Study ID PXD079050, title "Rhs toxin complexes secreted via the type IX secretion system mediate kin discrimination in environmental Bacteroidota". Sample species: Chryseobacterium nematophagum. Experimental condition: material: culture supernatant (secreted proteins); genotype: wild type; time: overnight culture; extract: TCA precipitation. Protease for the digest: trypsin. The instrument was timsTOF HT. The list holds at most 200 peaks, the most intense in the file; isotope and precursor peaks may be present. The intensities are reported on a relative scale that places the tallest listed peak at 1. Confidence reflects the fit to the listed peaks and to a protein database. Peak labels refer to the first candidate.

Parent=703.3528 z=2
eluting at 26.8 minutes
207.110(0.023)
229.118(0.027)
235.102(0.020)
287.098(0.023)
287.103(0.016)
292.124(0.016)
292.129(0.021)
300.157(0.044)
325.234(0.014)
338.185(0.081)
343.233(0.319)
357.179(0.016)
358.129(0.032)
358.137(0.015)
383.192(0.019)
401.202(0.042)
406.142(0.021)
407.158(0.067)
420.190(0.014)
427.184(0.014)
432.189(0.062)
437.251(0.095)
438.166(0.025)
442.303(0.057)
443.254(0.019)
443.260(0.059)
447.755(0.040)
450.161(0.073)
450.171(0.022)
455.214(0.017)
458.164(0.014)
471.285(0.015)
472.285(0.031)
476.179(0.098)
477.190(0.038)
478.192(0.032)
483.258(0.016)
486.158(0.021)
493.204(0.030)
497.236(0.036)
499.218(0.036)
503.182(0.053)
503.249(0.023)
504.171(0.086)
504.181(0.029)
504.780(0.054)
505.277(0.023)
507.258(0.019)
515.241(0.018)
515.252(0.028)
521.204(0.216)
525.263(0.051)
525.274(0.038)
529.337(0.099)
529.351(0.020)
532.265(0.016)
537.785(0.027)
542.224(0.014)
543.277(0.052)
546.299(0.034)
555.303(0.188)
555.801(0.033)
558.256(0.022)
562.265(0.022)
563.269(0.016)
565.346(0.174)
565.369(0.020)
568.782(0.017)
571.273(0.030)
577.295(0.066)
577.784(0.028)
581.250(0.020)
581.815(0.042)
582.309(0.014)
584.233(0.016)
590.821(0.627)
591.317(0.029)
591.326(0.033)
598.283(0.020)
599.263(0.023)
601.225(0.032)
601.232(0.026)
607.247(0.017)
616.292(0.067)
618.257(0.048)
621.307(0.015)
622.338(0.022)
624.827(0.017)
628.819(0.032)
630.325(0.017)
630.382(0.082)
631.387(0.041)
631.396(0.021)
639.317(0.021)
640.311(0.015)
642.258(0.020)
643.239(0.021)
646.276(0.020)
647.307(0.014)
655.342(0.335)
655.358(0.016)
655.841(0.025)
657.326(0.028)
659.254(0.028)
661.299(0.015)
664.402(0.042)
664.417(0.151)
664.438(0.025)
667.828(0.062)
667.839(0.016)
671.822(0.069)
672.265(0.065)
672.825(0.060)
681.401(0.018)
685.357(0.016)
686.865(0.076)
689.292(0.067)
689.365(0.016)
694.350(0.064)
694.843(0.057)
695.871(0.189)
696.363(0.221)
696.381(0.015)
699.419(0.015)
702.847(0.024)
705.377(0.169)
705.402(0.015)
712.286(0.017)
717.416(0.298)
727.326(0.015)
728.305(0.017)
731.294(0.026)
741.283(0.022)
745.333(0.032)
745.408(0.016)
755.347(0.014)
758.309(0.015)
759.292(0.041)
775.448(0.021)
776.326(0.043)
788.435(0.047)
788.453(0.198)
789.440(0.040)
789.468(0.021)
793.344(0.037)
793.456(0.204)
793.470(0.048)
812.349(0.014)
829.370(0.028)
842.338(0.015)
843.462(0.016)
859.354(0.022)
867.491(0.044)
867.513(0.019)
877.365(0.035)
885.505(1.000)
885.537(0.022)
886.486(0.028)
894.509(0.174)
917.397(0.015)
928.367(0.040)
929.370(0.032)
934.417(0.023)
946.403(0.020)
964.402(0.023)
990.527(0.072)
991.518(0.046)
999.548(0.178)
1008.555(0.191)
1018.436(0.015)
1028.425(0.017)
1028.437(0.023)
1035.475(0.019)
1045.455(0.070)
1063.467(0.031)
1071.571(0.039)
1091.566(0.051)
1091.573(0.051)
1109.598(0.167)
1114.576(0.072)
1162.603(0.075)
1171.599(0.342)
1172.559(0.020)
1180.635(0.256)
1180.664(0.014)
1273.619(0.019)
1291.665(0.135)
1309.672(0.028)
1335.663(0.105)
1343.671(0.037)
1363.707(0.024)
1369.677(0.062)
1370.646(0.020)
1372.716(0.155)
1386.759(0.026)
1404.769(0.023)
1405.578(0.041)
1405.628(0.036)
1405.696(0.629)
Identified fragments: 343.233 y3 +PVK, 442.303 y4 +V, 529.337 y5 +S, 630.382 y6 +T, 717.416 y7 +S, 788.453 y8 +A, 885.505 y9 +P, 443.260 y9^2+, 999.548 y10 +N, 1114.576 y11 +D, 1171.599 y12 +G, 667.828 y13^2+ +Y, 292.129 b3 +AYG, 407.158 b4 +D, 521.204 b5 +N, 618.257 b6 +P, 689.292 b7 +A, 776.326 b8 +S, 877.365 b9 +T, 964.402 b10 +S, 1063.467 b11 +V, 867.491 y9-H2O, 577.295 y12-H2O^2+, 577.784 y12-NH3^2+, 503.182 b5-H2O, 504.171 b5-NH3, 601.225 b6-NH3, 672.265 b7-NH3, 758.309 b8-H2O, 759.292 b8-NH3, 859.354 b9-H2O, 946.403 b10-H2O, 1045.455 b11-H2O, 207.110 a2, 493.204 a5, 661.299 a7, 1035.475 a11, 694.350 parent-H2O^2+, 694.843 parent-NH3^2+, 1405.696 parent, 287.098 internal GDN, 357.179 internal PAST, 450.161 internal YGDN, 543.277 internal PASTSV, 504.181 b5-H2O isotope, 631.387 y6 isotope
Peptide matches: {"AYGDNPASTSVPVK": "99%"}
PTMs: none
Theoretical neutral mass: 1404.6885 Da
Matched intensity: 40%
Order taken from the database: P12-K14